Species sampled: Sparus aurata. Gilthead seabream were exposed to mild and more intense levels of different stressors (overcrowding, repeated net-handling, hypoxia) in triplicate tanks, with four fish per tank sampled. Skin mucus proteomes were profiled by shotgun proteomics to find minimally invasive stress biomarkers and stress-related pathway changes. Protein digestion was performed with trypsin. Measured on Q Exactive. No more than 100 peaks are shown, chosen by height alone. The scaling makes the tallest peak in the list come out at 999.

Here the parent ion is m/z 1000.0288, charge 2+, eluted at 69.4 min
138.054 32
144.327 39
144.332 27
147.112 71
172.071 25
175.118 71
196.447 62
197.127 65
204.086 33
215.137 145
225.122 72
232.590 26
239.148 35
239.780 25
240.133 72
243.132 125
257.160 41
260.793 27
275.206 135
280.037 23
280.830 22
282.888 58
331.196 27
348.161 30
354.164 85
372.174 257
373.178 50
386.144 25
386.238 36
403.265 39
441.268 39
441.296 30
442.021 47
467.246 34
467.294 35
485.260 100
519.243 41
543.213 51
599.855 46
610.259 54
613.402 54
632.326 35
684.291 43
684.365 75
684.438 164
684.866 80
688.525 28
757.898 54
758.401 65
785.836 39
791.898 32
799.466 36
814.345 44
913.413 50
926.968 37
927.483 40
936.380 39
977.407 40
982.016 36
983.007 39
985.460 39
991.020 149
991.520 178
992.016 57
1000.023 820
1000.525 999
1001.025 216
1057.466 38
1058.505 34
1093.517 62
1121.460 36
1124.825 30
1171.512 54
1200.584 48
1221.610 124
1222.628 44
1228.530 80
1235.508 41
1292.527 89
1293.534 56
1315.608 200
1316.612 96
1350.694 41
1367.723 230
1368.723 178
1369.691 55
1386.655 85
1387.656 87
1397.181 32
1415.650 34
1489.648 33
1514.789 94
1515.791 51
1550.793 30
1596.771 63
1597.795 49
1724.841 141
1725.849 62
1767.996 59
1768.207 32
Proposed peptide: EIEIFPAERDDAPIQKK
Posterior probability: 0.99
Next best: none found
Chemical formula: C89H143N23O29
Precursor error: +0.4 ppm
Share of listed intensity explained: 70%
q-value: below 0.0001
Protein match: Inositol-1-monophosphatase (LOC115570187, A0A671WEN1)
Precursor neutral mass: 1998.043 Da
Order not shown by the fragments: E1-I2, P6-D10, P13-I14
Peak assignments: 147.112 is y1, 215.137 is a2, 225.122 is b2-H2O, 243.132 is b2, 257.160 is int(QK), 275.206 is y2, 354.164 is b3-H2O, 372.174 is b3, 373.178 is b3 M+1, 386.238 is y3-NH3, 403.265 is y3, 467.246 is b4-H2O, 467.294 is int(PIQK), 485.260 is b4, 613.402 is y5, 632.326 is b5, 684.291 is int(PAERDD), 684.365 is y12++, 684.438 is y6, 684.866 is y12++ M+1, 757.898 is y13++, 758.401 is y13++ M+1, 799.466 is y7, 926.968 is b16++, 991.020 is precursor-H2O++, 991.520 is precursor-H2O++ M+1, 992.016 is precursor-H2O++ M+2, 1000.023 is precursor++, 1000.525 is precursor++ M+1, 1001.025 is precursor++ M+2, 1200.584 is b10, 1315.608 is b11, 1316.612 is b11 M+1, 1350.694 is y12-NH3, 1367.723 is y12, 1368.723 is y12 M+1, 1386.655 is b12, 1387.656 is b12 M+1, 1514.789 is y13, 1515.791 is y13 M+1, 1596.771 is b14, 1724.841 is b15, 1725.849 is b15 M+1